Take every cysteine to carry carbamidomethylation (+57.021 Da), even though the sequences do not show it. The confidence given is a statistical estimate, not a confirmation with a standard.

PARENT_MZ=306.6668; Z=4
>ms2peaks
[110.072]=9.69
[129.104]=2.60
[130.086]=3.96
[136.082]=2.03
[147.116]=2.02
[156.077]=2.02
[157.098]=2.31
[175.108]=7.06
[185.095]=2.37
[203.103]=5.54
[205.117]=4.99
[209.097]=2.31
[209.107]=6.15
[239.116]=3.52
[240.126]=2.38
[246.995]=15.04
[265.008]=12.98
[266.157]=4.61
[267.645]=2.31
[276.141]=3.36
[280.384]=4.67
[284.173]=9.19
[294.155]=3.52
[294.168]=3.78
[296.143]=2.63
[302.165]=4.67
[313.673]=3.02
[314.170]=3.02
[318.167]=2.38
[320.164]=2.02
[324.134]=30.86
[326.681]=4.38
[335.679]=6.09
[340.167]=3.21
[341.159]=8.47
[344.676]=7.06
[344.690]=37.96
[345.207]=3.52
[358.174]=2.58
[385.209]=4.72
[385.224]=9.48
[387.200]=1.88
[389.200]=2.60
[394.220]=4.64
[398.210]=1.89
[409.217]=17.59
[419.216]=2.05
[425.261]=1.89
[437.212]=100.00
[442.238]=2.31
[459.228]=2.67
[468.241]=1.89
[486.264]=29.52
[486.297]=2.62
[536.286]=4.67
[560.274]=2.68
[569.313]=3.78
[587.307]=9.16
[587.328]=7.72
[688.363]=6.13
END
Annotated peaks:
y2+ +HK 284.173
y3+ +T 385.224
y4+ +T 486.264
y5+ +T 587.307
y6+ +T 688.363
y6++ 344.690
y7++ +V 394.220
b2+ +HA 209.107
b3+ +D 324.134
b4+ +I 437.212
b5+ +V 536.286
y1-H2O+ 129.104
y1-NH3+ 130.086
y5-H2O+ 569.313
y6-H2O++ 335.679
y7-H2O++ 385.209
parent-H2O++++ 302.165
TT-CO internal 175.108
TT-H2O internal 185.095
TT internal 203.103
TH internal 239.116
imm(H) 110.072
Top candidate: HADIVTTTTHK (prob. 99%)
Modifications: none
Precursor error: +6.1 ppm
Share of listed intensity explained: 66%
Cleavages seen: 8 of 10
Source protein: Serine hydroxymethyltransferase, mitochondrial (SHMT2, P34897)
Species: Homo sapiens
Stretches of unproven order: H1-A2, H10-K11

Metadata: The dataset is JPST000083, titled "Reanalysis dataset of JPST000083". Derived from Homo sapiens. Sample conditions: strain: 414C2 induced pluripotent stem cell line; material: cells. Digestion protease: trypsin. Which instrument? TripleTOF 5600.